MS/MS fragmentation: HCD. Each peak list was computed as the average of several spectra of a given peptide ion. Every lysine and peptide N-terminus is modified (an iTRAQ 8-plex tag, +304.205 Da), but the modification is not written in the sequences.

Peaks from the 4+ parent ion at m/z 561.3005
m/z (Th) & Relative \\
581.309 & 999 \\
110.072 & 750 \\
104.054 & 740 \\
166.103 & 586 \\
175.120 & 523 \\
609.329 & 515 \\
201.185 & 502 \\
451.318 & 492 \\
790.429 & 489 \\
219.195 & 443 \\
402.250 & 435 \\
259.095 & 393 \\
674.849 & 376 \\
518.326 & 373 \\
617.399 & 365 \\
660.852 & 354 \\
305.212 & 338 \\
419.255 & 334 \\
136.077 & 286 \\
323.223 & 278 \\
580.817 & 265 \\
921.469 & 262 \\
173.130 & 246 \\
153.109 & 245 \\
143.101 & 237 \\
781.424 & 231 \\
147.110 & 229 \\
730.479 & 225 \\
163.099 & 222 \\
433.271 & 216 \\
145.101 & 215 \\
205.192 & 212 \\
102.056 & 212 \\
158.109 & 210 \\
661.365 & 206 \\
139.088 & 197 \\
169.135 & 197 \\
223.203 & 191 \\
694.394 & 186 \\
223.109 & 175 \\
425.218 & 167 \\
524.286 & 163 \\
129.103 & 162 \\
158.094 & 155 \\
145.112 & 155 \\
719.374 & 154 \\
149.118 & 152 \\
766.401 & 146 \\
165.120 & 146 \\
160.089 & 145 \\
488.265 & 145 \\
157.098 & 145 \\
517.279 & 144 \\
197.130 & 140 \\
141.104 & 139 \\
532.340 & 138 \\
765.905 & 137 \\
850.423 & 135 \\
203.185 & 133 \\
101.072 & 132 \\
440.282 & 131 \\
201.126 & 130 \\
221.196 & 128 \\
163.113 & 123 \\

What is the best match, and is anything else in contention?
TIGTRPDN(+0.98)GMLSLGVSYR
Confidence: 0.99

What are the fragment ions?
581.309: y5, 104.054: imm M, 175.120: y1, 609.329: b9^2, 674.849: b10^2, 305.212: intact tag, 136.077: imm Y, 580.817: b8^2, 781.424: y7, 694.394: y6, 425.218: y3, 524.286: y4, 158.094: y1-NH3, 766.401: b12-NH3^2, 765.905: b12-H2O^2

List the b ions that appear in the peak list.
b8, b9 and b10.

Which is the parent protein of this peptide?
Outer membrane protein A (ompA, P0A910), residues 173 to 190.

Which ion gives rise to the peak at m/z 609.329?
The signal at m/z 609.329 is annotated b9^2: the first 9 residues (TIGTRPDNG), charge 2+.

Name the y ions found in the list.
y1, y3, y4, y5, y6 and y7.